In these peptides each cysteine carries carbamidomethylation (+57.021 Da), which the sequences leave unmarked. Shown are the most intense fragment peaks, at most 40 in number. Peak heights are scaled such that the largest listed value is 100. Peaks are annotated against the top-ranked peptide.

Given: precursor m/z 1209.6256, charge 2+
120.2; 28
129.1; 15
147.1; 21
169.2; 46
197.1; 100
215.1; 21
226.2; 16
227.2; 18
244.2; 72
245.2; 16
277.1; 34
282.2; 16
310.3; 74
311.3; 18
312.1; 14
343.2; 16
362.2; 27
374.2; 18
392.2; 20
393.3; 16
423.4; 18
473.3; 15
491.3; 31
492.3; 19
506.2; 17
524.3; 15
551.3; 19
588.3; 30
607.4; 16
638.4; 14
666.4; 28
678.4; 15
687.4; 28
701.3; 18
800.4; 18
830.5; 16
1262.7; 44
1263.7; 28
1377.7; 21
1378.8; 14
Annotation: 120.2 (imm. F), 129.1 (y1-H2O), 147.1 (y1), 197.1 (b2-H2O), 215.1 (b2), 226.2 (y2-H2O), 227.2 (y2-NH3), 244.2 (y2), 343.2 (y3), 362.2 (b3), 473.3 (b4-H2O), 491.3 (b4), 506.2 (y4), 588.3 (b5), 607.4 (y5), 678.4 (y6), 687.4 (b6), 800.4 (b7), 1262.7 (y12), 1263.7 (y12 isotope), 1377.7 (y13), 1378.8 (y13 isotope)
Potential peptides:
1. VDFEPVILQDPDSALTATYVPK | 99%
Monoisotopic mass: 2417.2366 Da | Precursor mass error: +0.0 ppm | Bonds covered: 14 of 21 | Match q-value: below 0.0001 | Source protein: Aldose 1-epimerase subfamily protein (MSMEG_0717, A0QQD7) | Residues: 2-23 | Protein's organism: Mycolicibacterium smegmatis | Measured neutral mass: 2417.237 Da | Residues whose order the peaks leave open: V1-D2, L8-Q9, P11-T16

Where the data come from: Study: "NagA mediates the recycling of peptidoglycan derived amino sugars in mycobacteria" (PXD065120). Sample species: Mycolicibacterium smegmatis. The sample: material: whole cells; medium: Middlebrook 7H9; time: mid-exponential phase (OD600 0.8); genotype: nagA deletion mutant. The peptides come from proteins digested with trypsin. Instrument | Orbitrap Fusion. Fragment m/z values are accurate only to about 0.5.